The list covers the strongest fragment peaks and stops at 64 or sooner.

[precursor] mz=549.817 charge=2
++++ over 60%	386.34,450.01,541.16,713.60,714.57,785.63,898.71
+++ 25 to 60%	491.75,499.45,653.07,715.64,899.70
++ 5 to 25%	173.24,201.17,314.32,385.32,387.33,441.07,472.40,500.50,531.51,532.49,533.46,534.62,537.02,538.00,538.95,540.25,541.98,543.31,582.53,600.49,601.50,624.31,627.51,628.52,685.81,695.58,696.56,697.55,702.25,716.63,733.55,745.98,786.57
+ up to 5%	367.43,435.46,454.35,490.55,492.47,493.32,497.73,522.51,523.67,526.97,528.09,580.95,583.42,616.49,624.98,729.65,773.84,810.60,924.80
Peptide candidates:
1) TVLASQLPNR, confident
Calculated mass: 1097.6193 Da
Share of listed intensity explained: 74%
Bonds covered: 8 of 9
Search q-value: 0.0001
Observed mass: 1097.619 Da
Annotation: [(173.24, "a2"), (201.17, "b2"), (314.32, "b3"), (367.43, "b4-H2O"), (385.32, "b4"), (386.34, "y3"), (387.33, "y3 isotope"), (441.07, "y8-H2O 2+"), (450.01, "y8 2+"), (454.35, "b5-H2O"), (472.40, "b5"), (499.45, "y4"), (500.50, "y4 isotope"), (541.16, "parent-H2O 2+"), (582.53, "b6-H2O"), (600.49, "b6"), (601.50, "b6 isotope"), (627.51, "y5"), (628.52, "y5 isotope"), (695.58, "b7-H2O"), (713.60, "b7"), (714.57, "y6"), (715.64, "y6 isotope"), (785.63, "y7"), (786.57, "y7 isotope"), (810.60, "b8"), (898.71, "y8"), (899.70, "y8 isotope"), (924.80, "b9")]

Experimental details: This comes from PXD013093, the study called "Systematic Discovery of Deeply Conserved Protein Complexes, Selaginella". Taxonomy: Selaginella moellendorffii. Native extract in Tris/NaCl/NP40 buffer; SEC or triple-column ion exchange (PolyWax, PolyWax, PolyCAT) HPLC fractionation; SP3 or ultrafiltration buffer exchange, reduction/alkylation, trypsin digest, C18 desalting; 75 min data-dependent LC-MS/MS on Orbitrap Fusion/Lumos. Experimental condition: run type: fraction series; material: green tissue; extract: native protein extract, size exclusion chromatography; fraction: SEC fraction 20. Digestion of the proteins employed trypsin. The spectra were recorded on Orbitrap Fusion Lumos. The fragment scans are low resolution (about ±0.5 m/z).